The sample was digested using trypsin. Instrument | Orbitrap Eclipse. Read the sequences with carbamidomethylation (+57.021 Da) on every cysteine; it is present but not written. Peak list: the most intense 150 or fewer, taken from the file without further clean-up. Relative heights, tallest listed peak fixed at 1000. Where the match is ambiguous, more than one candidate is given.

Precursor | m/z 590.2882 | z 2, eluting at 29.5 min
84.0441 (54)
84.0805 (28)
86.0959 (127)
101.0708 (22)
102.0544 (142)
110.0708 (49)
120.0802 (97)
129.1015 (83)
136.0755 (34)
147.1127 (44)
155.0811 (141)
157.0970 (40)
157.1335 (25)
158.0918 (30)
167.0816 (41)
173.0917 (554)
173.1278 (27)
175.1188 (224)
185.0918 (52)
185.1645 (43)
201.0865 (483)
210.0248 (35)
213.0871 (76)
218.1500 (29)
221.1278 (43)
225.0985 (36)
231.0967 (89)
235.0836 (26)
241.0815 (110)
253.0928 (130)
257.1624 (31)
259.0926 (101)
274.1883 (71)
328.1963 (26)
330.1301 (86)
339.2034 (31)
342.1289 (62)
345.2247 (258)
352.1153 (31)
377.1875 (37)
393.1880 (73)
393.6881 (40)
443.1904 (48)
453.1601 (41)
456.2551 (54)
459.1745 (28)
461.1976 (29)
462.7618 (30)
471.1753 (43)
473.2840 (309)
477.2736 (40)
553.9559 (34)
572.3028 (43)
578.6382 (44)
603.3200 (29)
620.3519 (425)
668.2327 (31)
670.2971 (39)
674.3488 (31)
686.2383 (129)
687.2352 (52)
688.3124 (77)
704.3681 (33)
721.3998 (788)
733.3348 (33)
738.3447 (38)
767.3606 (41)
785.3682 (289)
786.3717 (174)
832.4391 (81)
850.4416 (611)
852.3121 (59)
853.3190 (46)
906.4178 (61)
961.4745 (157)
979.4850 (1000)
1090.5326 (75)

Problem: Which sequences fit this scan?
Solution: AEEETFQAVR 99%

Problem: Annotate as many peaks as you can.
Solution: 84.0441 -> imm E-H2O, 101.0708 -> imm Q, 102.0544 -> imm E, 120.0802 -> imm F, 158.0918 -> y1-NH3, 173.0917 -> a2, 175.1188 -> y1, 201.0865 -> b2, 213.0871 -> internal ET-H2O, 231.0967 -> internal ET, 241.0815 -> internal EE-H2O, 257.1624 -> y2-NH3, 259.0926 -> internal EE, 274.1883 -> y2, 328.1963 -> y3-NH3, 330.1301 -> b3, 345.2247 -> y3, 456.2551 -> y4-NH3, 459.1745 -> b4, 473.2840 -> y4, 603.3200 -> y5-NH3, 620.3519 -> y5, 704.3681 -> y6-NH3, 721.3998 -> y6, 832.4391 -> y7-H2O, 850.4416 -> y7, 961.4745 -> y8-H2O, 979.4850 -> y8

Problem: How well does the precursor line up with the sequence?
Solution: Calculated m/z 590.2857 implies an error of +4.3 ppm.